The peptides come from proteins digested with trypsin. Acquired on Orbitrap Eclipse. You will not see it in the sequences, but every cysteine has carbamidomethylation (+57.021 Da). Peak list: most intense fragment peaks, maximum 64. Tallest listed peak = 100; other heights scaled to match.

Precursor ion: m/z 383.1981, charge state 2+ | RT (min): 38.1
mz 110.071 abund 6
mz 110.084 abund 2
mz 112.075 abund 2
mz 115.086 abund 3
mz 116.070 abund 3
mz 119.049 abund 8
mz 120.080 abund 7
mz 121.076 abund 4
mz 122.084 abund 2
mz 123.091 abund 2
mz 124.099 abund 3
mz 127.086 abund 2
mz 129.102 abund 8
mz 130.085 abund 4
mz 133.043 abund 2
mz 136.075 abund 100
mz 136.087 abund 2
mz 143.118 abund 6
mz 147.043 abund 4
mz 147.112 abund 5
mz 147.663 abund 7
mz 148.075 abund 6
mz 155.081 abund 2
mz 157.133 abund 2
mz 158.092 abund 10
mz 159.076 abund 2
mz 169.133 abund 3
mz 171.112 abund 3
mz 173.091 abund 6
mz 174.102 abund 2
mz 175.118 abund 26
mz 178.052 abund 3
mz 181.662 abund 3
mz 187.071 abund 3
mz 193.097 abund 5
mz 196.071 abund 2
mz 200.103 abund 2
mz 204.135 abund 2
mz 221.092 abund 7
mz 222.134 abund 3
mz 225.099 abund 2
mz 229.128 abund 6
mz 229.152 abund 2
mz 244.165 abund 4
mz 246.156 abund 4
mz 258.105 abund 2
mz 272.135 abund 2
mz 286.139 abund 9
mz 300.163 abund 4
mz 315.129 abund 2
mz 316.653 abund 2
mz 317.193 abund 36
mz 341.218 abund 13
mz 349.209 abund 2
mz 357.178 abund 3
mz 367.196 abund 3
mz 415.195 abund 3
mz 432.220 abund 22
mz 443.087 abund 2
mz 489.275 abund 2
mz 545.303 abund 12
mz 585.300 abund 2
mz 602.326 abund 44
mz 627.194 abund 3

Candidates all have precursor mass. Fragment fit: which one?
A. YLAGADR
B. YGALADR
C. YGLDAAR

C
Per candidate, the matched b and y ions number 2 for A, 4 for B and 7 for C.

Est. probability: 0.99
Peak labels:
m/z 175.118: y1
m/z 246.156: y2
m/z 317.193: y3
m/z 432.220: y4
m/z 545.303: y5
m/z 602.326: y6
m/z 221.092: b2
m/z 158.092: y1-NH3
m/z 229.128: y2-NH3
m/z 300.163: y3-NH3
m/z 415.195: y4-NH3
m/z 585.300: y6-NH3
m/z 193.097: a2
m/z 143.118: GL-CO internal
m/z 159.076: DA-CO internal
m/z 171.112: GL internal
m/z 187.071: DA internal
m/z 286.139: GLD internal
m/z 357.178: GLDA internal
m/z 136.075: Imm-Y